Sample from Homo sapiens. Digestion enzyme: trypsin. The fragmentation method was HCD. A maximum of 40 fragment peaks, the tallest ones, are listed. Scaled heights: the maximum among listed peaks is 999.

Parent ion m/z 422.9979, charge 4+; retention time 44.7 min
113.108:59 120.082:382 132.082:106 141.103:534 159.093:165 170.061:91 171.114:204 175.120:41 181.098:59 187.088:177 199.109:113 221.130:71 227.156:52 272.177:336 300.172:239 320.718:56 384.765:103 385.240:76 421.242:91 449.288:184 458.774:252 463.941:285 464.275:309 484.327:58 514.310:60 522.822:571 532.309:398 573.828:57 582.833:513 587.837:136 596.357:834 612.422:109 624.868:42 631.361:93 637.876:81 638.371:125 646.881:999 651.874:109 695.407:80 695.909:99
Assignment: LWPTFFERPLVRK [99%]
Monoisotopic mass: 1687.9562 Da
Error: +3.7 ppm
Explained intensity: 66%
Protein: Aldo-keto reductase family 1 member B10 (AKR1B10, O60218)
Location: 79-91
Observed mass: 1687.962 Da
Order taken from the database: L1-W2, P9-K13
Annotation:
120.08	imm(F)
159.09	imm(W)
171.11	PT-CO internal
181.10	PT-H2O internal
199.11	PT internal
272.18	a_2
300.17	b_2
384.77	y_6 2+
449.29	y_7 2+
463.94	y_11 3+
464.28	y_11 3+ iso1
514.31	y_8-NH3 2+
522.82	y_8 2+
587.84	y_9-NH3 2+
596.36	y_9 2+
612.42	y_5
637.88	y_10-H2O 2+
638.37	y_10-NH3 2+
646.88	y_10 2+
695.41	y_11 2+
695.91	y_11 2+ iso1